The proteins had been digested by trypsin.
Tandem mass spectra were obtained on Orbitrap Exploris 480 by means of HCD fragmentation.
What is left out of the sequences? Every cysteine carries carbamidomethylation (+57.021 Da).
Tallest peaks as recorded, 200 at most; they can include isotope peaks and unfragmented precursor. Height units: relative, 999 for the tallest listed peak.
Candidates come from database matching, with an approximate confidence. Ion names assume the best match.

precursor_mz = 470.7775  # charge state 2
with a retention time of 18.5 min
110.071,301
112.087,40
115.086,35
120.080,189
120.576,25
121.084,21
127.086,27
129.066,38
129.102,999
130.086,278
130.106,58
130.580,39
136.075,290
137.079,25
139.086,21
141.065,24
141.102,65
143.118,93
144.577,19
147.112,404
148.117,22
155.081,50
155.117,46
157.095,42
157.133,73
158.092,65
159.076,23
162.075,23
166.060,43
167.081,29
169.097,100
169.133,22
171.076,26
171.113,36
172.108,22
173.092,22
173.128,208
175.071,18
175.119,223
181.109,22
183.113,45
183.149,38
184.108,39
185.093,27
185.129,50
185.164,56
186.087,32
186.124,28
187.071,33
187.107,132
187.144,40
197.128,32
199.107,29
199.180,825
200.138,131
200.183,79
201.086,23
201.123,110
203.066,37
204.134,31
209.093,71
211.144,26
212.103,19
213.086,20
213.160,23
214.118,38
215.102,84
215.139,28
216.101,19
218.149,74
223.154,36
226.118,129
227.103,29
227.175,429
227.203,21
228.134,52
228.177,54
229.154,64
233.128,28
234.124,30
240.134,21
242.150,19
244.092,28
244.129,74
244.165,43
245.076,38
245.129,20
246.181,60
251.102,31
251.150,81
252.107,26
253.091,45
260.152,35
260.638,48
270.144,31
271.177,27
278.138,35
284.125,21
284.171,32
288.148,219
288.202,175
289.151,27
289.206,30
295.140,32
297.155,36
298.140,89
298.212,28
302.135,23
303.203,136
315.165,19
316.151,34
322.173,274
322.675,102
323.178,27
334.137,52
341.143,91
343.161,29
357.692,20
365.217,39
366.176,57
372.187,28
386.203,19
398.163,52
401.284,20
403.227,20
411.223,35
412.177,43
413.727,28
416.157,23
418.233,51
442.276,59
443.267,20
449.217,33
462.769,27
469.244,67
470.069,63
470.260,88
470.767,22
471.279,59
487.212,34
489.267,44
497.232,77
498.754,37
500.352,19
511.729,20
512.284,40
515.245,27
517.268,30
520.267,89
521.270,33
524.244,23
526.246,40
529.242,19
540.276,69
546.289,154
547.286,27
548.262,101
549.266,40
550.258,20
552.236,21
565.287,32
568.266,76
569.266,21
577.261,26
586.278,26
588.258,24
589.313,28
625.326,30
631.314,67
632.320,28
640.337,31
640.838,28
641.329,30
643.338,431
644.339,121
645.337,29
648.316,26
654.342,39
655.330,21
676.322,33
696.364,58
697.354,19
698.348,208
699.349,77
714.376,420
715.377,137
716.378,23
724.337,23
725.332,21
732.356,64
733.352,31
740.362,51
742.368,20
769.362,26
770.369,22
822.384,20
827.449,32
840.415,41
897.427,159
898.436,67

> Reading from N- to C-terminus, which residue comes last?
The residue is lysine (K).

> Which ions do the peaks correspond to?
147.112: y1 +K; 246.181: y2 +V; 303.203: y3 +G; 418.233: y4 +D; 489.267: y5 +A; 546.289: y6 +G; 643.338: y7 +P; 322.173: y7 2+; 714.376: y8 +A; 357.692: y8 2+; 227.175: b2 +LI; 298.212: b3 +A; 129.102: y1-H2O; 130.086: y1-NH3; 229.154: y2-NH3; 625.326: y7-H2O; 696.364: y8-H2O; 697.354: y8-NH3; 199.180: a2; 226.118: int APG; 244.092: int GAD; 297.155: int APGA; 341.143: int PGAD; 343.161: int ADGV; 398.163: int PGADG; 497.232: int PGADGV; 130.106: y1-H2O isotope; 148.117: y1 isotope; 200.183: a2 isotope; 228.177: b2 isotope; 322.675: y7 2+ isotope; 323.178: y7 2+ 2nd isotope; 644.339: y7 isotope; 645.337: y7 2nd isotope; 715.377: y8 isotope; 716.378: y8 2nd isotope

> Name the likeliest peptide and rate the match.
LIAPGADGVK
Chance of being right: 99%
Probably mixed in: DKGEFFAK [z=2] - 218.149: y2; 244.129: b2; 365.217: y3; 512.284: y4; 577.261: b5; 641.329: y5; 698.348: y6